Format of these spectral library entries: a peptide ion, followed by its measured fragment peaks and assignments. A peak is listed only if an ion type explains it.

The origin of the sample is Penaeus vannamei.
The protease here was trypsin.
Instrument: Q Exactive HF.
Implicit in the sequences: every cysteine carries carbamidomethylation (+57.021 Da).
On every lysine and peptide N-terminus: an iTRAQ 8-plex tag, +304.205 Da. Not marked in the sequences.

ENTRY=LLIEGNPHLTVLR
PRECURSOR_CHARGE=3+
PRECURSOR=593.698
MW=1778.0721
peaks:
102.055|14[E immonium] 110.071|26[H immonium] 175.119|41[y1] 199.181|13[int LI-CO] 207.124|20[int PH-CO]
227.175|11[int LI] 235.119|35[int PH] 369.734|36[y6(2+)] 418.291|72[b1] 488.318|50[y4]
531.378|95[b2] 581.329|16[b8-NH3(2+)] 601.403|100[y5] 644.462|40[b3] 738.461|34[y6]
773.500|16[b4] 830.530|17[b5] 835.515|55[y7] 944.572|39[b6] 1006.580|20[y9]
1135.627|14[y10]
Reliability: very high

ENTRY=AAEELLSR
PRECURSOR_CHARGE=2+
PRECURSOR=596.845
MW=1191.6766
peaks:
158.093|24[y1-NH3] 175.118|100[y1] 245.123|32[y2-NH3] 375.239|19[y3] 376.245|91[b1]
447.283|22[b2] 488.319|52[y4] 576.326|28[b3] 587.841|43[p-H2O(2+)] 617.360|43[y5]
705.366|65[b4] 746.407|19[y6] 817.441|97[y7]
Reliability: very high

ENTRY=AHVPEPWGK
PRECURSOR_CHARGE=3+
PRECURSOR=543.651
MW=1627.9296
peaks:
110.072|100[H immonium] 159.092|13[W immonium] 199.108|26[int PE-CO] 227.102|27[int PE] 256.144|23[int PW-CO]
257.157|63[b2(2+)] 284.139|22[int PW] 305.209|16[tag ion] 306.691|21[b3(2+)] 324.157|14[int PEP]
339.199|10[y3-NH3(2+)] 376.247|69[b1] 396.238|56[y4(2+)] 451.317|29[y1] 485.312|30[a2]
508.339|72[y2] 513.307|98[b2] 584.381|19[a3] 612.376|38[b3] 694.416|30[y3]
791.470|42[y4]
Reliability: very high

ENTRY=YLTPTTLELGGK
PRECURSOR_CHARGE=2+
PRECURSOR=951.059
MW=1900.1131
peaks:
136.076|5[Y immonium] 440.278|8[a1] 451.321|9[y1] 452.274|100[y6-NH3(2+)] 468.273|32[b1]
508.337|8[y2] 565.357|11[y3] 581.358|18[b2] 664.393|8[b3-H2O] 678.443|9[y4]
682.405|13[b3] 1219.720|12[y9]
Reliability: very high